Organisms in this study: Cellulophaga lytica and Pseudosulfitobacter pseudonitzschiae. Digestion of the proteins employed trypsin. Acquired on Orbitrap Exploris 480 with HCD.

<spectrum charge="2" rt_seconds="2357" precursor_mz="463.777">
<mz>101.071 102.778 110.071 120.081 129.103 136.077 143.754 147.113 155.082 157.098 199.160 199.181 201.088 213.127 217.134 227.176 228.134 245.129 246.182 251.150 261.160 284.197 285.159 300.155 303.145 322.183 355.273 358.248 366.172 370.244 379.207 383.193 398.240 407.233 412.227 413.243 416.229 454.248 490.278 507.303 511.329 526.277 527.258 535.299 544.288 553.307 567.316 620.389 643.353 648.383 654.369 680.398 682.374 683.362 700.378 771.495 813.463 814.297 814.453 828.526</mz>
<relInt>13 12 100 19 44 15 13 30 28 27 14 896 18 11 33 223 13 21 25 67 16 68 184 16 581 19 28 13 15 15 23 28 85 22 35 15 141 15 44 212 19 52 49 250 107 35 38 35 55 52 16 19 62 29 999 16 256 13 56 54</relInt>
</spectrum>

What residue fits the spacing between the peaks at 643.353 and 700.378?
Peak-to-peak difference 57.025; matches glycine (G), residue mass 57.021.

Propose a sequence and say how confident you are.
- LLGVQLHF, probability 99%

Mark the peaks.
101.071 is imm. Q; 110.071 is imm. H; 120.081 is imm. F; 129.103 is int. GV-28; 157.098 is int. GV; 199.181 is a2; 227.176 is b2; 228.134 is int. VQ; 251.150 is int. LH; 284.197 is b3; 303.145 is y2; 322.183 is y5^2; 379.207 is int. QLH; 398.240 is int. LGVQ; 407.233 is y7^2; 416.229 is y3; 511.329 is b5; 526.277 is y4-18; 527.258 is y4-17; 544.288 is y4; 643.353 is y5; 700.378 is y6; 813.463 is y7

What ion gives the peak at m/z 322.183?
mz=322.183; ion=y5^2; description=the last 5 residues (VQLHF), charge 2+

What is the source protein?
TonB-dependent receptor plug (Celly_2491, F0RI27, Cellulophaga lytica), residues 1020 to 1027.

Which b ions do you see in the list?
b2, b3 and b5.